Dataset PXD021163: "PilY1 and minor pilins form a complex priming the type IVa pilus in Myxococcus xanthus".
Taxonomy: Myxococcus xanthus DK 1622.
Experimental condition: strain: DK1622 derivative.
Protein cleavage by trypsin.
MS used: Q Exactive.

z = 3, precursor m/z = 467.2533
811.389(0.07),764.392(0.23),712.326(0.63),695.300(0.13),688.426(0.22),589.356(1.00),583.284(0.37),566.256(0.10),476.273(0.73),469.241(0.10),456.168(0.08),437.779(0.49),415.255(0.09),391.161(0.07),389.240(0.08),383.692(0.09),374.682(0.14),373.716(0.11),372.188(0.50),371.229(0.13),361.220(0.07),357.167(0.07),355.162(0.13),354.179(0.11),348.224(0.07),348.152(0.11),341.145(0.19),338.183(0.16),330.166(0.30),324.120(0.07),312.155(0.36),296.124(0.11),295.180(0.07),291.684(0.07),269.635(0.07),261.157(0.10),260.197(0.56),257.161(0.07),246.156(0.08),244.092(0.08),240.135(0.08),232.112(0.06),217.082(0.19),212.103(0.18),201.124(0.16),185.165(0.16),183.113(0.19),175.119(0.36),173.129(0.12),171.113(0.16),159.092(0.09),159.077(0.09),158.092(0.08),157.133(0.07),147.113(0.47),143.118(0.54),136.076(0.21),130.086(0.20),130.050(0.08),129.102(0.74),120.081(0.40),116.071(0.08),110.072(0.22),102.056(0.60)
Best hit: KQDPNEVISEIK
Posterior probability: 99%
Not ruled out: none
Molecular formula: C60H102N16O22
Monoisotopic mass: 1398.7355 Da
Bonds covered: 10 of 11
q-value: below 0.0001
Protein match: Protein transporter, outer bacterial membrane secretin (Secretin) family (MXAN_3106, Q1D7R4)
Protein's organism: Myxococcus xanthus
Peak identities: 102.056: immonium E | 120.081: b2-H2O++ | 129.102: y1-H2O+ | 130.086: y1-NH3+ | 147.113: y1+ | 173.129: int IS-CO | 183.113: int IS-H2O | 201.124: int IS | 212.103: int PN | 217.082: int SE | 240.135: b2-NH3+ | 244.092: int QD | 257.161: b2+ | 260.197: y2+ | 295.180: y5++ | 312.155: int ISE-H2O | 330.166: int ISE | 341.145: int QDP | 348.152: b6-NH3++ | 354.179: b3-H2O+ | 355.162: b3-NH3+ | 371.229: y3-H2O+ | 372.188: b3+ | 389.240: y3+ | 469.241: b4+ | 476.273: y4+ | 566.256: b5-NH3+ | 583.284: b5+ | 589.356: y5+ | 688.426: y6+ | 695.300: b6-NH3+ | 712.326: b6+ | 811.389: b7+